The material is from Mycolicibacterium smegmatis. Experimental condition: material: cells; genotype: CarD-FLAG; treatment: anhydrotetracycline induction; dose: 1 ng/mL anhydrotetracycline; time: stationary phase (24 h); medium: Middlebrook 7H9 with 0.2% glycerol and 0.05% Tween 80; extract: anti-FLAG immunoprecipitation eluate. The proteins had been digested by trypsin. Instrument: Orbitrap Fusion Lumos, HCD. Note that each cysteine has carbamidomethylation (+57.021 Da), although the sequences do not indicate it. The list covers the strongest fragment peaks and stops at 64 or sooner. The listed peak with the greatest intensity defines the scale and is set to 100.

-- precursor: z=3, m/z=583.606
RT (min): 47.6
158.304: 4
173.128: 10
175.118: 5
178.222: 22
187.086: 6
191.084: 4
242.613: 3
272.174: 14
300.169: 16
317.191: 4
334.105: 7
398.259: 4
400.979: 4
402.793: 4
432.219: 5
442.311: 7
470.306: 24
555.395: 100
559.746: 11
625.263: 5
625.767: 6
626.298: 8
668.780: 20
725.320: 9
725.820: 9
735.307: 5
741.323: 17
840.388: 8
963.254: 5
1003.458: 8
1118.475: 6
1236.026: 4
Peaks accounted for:
m/z 175.118: y1
m/z 317.191: y3
m/z 432.219: y4
m/z 626.298: y6
m/z 741.323: y7
m/z 840.388: y8
m/z 1003.458: y9
m/z 1118.475: y10
m/z 559.746: y10^2
m/z 625.263: y11^2
m/z 668.780: y12^2
m/z 725.320: y13^2
m/z 300.169: b2
m/z 272.174: a2
m/z 334.105: internal SMD
m/z 625.767: y11^2+i
m/z 725.820: y13^2+i
Best candidate: LWISMDYVDGHDAAR, 0.99
Mods: none; Elemental formula: C77H113N21O24S; Calculated monoisotopic mass: 1747.7988 Da; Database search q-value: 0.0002; Order not shown by the fragments: L1-W2, G10-H11